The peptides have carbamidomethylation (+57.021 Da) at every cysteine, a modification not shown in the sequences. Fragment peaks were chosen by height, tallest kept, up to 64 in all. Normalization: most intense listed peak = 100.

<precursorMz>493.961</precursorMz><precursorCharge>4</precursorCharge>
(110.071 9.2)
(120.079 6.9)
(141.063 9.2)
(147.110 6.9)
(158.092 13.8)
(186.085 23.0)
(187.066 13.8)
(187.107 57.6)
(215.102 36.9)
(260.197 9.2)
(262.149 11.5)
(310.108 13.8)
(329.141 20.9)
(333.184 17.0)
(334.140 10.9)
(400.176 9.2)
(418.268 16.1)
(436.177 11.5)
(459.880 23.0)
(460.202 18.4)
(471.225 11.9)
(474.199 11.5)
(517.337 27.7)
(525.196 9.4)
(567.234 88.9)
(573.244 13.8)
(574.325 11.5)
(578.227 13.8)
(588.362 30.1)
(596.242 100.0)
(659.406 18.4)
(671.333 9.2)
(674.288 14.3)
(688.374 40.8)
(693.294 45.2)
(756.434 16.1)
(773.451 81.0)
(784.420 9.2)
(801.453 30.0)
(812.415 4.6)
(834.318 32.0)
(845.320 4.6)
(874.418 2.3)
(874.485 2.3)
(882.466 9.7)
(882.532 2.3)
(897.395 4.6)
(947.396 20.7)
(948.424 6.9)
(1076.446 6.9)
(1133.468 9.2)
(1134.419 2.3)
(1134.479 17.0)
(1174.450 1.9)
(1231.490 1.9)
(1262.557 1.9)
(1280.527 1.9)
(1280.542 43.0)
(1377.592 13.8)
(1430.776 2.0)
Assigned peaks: 596.242: b6 | 567.234: y9++ | 693.294: b7 | 1280.542: y10 | 834.318: y6 | 329.141: y5-NH3++ | 947.396: y7 | 674.288: y5 | 573.244: y4 | 578.227: b6-H2O | 1377.592: y11 | 474.199: y7++ | 334.140: int FGE | 525.196: b5 | 110.071: Imm-H | 1133.468: y9 | 120.079: Imm-F | 147.110: y1 | 1076.446: y8 | 897.395: b9
Proposed peptide: SQHGDAPFGELCTHCEK
Confidence: 99%
Mods: only the fixed ones
Calculated monoisotopic mass: 1971.8203 Da
Share of listed intensity explained: 43%
Bonds covered: 10 of 16
Protein: Carbonic anhydrase (LOC101498889, A0A3Q7K750)
Organism: Cicer arietinum
Measured neutral mass: 1971.815 Da

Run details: Organism of origin: Cicer arietinum. Cleavage enzyme: trypsin. What were the spectra measured on? TripleTOF 6600.